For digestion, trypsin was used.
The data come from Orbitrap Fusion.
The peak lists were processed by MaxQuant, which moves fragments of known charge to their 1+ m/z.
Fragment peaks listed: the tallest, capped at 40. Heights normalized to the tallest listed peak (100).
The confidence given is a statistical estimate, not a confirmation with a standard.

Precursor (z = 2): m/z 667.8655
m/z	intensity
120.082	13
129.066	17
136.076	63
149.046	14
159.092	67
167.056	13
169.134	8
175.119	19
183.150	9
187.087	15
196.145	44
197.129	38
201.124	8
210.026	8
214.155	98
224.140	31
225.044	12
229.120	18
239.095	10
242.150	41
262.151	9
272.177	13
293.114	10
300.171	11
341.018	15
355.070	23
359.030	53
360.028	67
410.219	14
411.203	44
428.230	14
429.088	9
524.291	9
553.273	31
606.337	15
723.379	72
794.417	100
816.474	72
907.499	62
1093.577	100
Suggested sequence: QIWLAGLGAYSR
Est. probability: 99%
Elemental formula: C62H95N17O16
Mass error: +1.6 ppm
Neutral mass: 1333.716 Da
Assignments:
120.082	13	?
129.066	17	internal AG
136.076	63	immonium Y
149.046	14	?
159.092	67	immonium W
167.056	13	?
169.134	8	?
175.119	19	y1+
183.150	9	?
187.087	15	?
196.145	44	?
197.129	38	?
201.124	8	?
210.026	8	?
214.155	98	a2+
224.140	31	b2-H2O+
225.044	12	?
229.120	18	?
239.095	10	?
242.150	41	b2+
262.151	9	y2+
272.177	13	internal IW-CO
293.114	10	?
300.171	11	internal IW
341.018	15	?
355.070	23	?
359.030	53	?
360.028	67	?
410.219	14	b3-H2O+
411.203	44	b3-NH3+
428.230	14	b3+
429.088	9	?
524.291	9	b4-NH3+
553.273	31	y5+
606.337	15	?
723.379	72	y7+
794.417	100	y8+
816.474	72	?
907.499	62	y9+
1093.577	100	y10+